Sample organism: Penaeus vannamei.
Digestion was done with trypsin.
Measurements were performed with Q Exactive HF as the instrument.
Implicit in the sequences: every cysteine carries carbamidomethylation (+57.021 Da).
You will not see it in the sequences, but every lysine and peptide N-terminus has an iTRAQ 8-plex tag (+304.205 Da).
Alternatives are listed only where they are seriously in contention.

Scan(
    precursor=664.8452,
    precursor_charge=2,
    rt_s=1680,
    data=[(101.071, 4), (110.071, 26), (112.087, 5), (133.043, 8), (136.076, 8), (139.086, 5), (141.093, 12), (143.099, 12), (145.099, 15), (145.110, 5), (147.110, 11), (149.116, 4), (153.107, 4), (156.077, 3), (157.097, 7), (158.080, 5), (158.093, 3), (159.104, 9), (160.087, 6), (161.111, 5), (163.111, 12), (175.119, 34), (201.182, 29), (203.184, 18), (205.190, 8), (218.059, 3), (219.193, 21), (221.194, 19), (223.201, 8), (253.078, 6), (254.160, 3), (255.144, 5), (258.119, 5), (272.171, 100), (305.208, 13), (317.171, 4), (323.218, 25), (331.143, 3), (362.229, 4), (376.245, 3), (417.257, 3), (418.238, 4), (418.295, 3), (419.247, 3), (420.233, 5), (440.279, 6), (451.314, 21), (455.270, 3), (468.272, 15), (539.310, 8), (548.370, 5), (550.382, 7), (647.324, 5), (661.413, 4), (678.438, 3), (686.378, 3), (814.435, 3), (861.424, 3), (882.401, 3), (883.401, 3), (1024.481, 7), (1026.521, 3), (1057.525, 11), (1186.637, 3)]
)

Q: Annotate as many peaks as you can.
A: 101.071 Q immonium; 112.087 R-17 immonium; 136.076 Y immonium; 158.093 y1-17; 175.119 y1; 254.160 y2-18; 255.144 y2-17; 272.171 y2; 440.279 a1; 468.272 b1; 539.310 b2; 686.378 b3; 814.435 b4; 861.424 y7; 1057.525 b6

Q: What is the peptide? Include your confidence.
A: {"YAFQQDPR": "secure"}

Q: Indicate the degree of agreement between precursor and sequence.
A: By calculation the m/z is 664.8487, which means an error of -5.2 ppm.

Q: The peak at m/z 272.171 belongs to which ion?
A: The peak at m/z 272.171 is the ion y2, which here means the last 2 residues (PR), charge 1+.